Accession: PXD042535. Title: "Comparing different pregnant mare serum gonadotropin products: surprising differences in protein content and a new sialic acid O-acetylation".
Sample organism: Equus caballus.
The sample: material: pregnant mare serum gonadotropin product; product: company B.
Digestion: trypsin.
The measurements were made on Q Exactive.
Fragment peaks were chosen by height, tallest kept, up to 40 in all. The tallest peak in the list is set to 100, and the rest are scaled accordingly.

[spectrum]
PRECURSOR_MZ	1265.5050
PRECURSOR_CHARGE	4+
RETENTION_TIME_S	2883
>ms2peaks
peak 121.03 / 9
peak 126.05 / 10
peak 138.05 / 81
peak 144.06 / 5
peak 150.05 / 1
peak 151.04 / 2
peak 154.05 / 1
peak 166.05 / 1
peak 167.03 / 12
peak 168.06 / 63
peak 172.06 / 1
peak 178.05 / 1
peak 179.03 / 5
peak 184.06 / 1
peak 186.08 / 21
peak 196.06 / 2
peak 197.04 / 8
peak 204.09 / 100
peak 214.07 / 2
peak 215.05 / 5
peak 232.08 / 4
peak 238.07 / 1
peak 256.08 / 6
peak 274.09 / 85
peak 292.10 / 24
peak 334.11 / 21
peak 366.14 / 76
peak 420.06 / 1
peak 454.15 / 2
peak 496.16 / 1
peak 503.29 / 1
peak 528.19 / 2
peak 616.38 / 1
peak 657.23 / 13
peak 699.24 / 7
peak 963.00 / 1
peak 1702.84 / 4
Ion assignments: none made
Sequence: no reliable match
Precursor neutral mass: 5057.991 Da